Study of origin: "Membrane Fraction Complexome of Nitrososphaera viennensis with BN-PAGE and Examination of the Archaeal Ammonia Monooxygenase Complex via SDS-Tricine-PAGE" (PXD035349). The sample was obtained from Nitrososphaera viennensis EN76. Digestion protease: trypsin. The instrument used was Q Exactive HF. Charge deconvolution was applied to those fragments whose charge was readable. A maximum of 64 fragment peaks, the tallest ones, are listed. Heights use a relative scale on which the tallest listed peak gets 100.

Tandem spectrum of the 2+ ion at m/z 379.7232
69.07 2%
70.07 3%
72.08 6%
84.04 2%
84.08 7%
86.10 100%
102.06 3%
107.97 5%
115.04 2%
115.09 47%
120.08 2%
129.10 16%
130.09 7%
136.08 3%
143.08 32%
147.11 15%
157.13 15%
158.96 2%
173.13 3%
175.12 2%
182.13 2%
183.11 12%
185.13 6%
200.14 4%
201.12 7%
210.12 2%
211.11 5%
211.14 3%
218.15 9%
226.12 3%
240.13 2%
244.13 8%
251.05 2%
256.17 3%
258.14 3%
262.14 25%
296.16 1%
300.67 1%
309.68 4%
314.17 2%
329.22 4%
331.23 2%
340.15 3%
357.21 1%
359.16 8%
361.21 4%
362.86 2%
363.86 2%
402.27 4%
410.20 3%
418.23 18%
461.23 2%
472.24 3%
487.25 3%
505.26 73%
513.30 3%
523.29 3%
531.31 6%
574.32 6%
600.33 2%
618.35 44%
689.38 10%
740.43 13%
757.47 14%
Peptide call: QVEALAK (99%)
Molecular formula: C33H59N9O11; Theoretical neutral mass: 757.4334 Da; Matched intensity: 35%; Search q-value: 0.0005
Assignments: 72.08 -> immonium V; 84.04 -> immonium E-H2O; 84.08 -> immonium K-NH3; 86.10 -> immonium L/I; 102.06 -> immonium E; 129.10 -> y(1)-H2O; 130.09 -> y(1)-NH3; 147.11 -> y(1); 200.14 -> a(2); 201.12 -> y(2)-NH3; 210.12 -> b(2)-H2O; 211.11 -> b(2)-NH3; 218.15 -> y(2); 256.17 -> int(ALA); 331.23 -> y(3); 340.15 -> b(3)-NH3; 402.27 -> y(4); 410.20 -> b(4)-H2O; 513.30 -> y(5)-H2O; 523.29 -> b(5)-H2O; 531.31 -> y(5)